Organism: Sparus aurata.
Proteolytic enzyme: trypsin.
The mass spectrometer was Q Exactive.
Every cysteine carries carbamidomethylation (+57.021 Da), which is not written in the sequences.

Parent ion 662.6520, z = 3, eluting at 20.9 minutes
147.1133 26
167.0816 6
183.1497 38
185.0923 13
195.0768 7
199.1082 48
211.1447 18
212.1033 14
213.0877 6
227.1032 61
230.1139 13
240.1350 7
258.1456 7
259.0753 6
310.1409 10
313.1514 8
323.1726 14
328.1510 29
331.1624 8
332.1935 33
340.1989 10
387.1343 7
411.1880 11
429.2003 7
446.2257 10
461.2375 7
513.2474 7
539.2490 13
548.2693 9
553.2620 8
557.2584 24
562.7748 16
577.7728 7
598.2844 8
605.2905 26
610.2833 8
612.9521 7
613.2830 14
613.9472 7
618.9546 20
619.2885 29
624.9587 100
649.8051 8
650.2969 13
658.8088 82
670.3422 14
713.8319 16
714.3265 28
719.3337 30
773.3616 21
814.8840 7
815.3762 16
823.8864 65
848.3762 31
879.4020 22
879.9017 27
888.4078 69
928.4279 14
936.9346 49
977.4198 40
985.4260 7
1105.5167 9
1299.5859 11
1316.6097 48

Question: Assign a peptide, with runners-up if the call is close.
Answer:
1. LPETTQPNKEENGSEGQK, probability 0.99

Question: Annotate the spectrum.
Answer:
m/z 147.1133: y(1)
m/z 183.1497: a(2)
m/z 199.1082: int(PE-CO)
m/z 211.1447: b(2)
m/z 212.1033: int(PN)
m/z 227.1032: int(PE)
m/z 230.1139: int(TQ)
m/z 258.1456: y(2)-NH3
m/z 310.1409: int(PET-H2O)
m/z 313.1514: int(TTQ-H2O)
m/z 328.1510: int(PET)
m/z 331.1624: int(TTQ)
m/z 332.1935: y(3)
m/z 340.1989: int(PNK)
m/z 429.2003: int(PETT)
m/z 461.2375: y(4)
m/z 548.2693: y(5)
m/z 553.2620: y(10)^2
m/z 557.2584: int(PETTQ)
m/z 598.2844: int(PNKEE)
m/z 605.2905: y(6)
m/z 610.2833: y(11)^2
m/z 624.9587: y(17)^3
m/z 649.8051: y(12)-H2O^2
m/z 650.2969: y(12)-NH3^2
m/z 658.8088: y(12)^2
m/z 670.3422: b(6)
m/z 713.8319: y(13)-H2O^2
m/z 714.3265: y(13)-NH3^2
m/z 719.3337: y(7)
m/z 773.3616: y(14)^2
m/z 814.8840: y(15)-H2O^2
m/z 815.3762: y(15)-NH3^2
m/z 823.8864: y(15)^2
m/z 848.3762: y(8)
m/z 879.4020: y(16)-H2O^2
m/z 879.9017: y(16)-NH3^2
m/z 888.4078: y(16)^2
m/z 928.4279: y(17)-NH3^2
m/z 936.9346: y(17)^2
m/z 977.4198: y(9)
m/z 1105.5167: y(10)
m/z 1299.5859: y(12)-NH3
m/z 1316.6097: y(12)